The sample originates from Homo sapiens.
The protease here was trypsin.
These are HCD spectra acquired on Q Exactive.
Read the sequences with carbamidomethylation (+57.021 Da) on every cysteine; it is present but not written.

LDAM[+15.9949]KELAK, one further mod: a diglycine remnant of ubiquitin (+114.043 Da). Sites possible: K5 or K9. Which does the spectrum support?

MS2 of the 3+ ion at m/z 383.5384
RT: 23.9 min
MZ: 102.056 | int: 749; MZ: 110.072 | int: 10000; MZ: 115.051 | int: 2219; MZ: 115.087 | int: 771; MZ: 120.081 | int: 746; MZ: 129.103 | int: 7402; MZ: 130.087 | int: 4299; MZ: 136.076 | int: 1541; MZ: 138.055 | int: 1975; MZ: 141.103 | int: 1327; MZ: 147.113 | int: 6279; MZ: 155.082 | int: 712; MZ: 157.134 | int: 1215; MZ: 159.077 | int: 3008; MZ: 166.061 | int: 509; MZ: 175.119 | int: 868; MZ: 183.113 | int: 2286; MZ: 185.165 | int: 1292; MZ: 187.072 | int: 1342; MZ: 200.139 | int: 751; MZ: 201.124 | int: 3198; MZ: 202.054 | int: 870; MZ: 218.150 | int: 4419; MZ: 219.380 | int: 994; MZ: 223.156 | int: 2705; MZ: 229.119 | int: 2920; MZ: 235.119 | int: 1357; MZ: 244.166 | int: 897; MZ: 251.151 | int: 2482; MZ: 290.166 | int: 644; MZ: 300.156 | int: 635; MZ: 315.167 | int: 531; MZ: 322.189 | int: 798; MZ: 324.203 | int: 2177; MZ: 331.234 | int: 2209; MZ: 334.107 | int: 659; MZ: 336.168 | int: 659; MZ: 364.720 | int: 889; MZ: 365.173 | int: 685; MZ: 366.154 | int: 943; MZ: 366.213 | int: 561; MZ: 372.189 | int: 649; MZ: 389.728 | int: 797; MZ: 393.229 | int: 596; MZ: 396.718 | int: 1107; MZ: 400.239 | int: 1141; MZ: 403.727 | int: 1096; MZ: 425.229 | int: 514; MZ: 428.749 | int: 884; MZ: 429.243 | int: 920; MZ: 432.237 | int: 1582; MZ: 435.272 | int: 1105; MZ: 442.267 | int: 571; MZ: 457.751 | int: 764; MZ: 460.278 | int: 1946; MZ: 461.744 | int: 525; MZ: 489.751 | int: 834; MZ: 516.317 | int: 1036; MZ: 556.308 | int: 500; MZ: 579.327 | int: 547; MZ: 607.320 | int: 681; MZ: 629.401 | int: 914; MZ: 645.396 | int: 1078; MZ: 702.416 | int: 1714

Modification site K5, peptide LDAM[+15.9949]K[+114.0429]ELAK. Checked against y1+ at 147.113, y2+ at 218.150 and y3+ at 331.234: K5 fits, no fit for K9.

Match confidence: very high, 99%
Peak labels: 102.056 imm E; 129.103 y1-H2O+; 130.087 y1-NH3+; 147.113 y1+; 200.139 y2-H2O+; 201.124 a2+; 218.150 y2+; 229.119 b2+; 300.156 b3+; 331.234 y3+; 334.107 internal DAM[+15.9949]; 393.229 y6-CH4SO++; 425.229 y6++; 442.267 y4-H2O+; 460.278 y4+; 556.308 internal K[+114.0429]ELA; 702.416 y5+